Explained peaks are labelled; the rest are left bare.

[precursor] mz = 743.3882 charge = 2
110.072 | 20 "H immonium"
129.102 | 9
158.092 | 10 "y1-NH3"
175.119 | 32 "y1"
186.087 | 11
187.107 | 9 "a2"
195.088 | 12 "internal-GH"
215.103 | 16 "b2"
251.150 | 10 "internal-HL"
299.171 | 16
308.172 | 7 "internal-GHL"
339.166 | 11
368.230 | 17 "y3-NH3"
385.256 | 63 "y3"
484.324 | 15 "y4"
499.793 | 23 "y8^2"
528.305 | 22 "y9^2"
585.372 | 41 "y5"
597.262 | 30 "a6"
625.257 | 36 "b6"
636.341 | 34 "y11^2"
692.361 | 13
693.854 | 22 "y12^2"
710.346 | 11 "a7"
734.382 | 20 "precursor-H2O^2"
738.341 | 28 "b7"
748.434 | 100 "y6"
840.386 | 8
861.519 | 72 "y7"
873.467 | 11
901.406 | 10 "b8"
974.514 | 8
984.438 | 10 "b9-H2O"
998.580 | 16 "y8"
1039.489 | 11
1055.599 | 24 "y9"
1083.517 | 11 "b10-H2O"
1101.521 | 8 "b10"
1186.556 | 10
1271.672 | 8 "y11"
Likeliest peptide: VDSEGHLYTVPIR
Estimated probability: 0.99
Close rivals: none
Mass error: -0.3 ppm | Explained intensity: 87% | Bonds covered: 10 of 12 | Source protein: Caveolin-1 (CAV1, Q03135) | Organism: Homo sapiens | Observed mass: 1484.762 Da

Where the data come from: The sample material stems from Homo sapiens. Recorded for this sample: run type: fraction series; strain: MHCC97H; material: cells; health: hepatocellular carcinoma; method: Q Exactive, data-dependent LC-MS/MS; fraction: fraction 2. The method of fragmentation was HCD.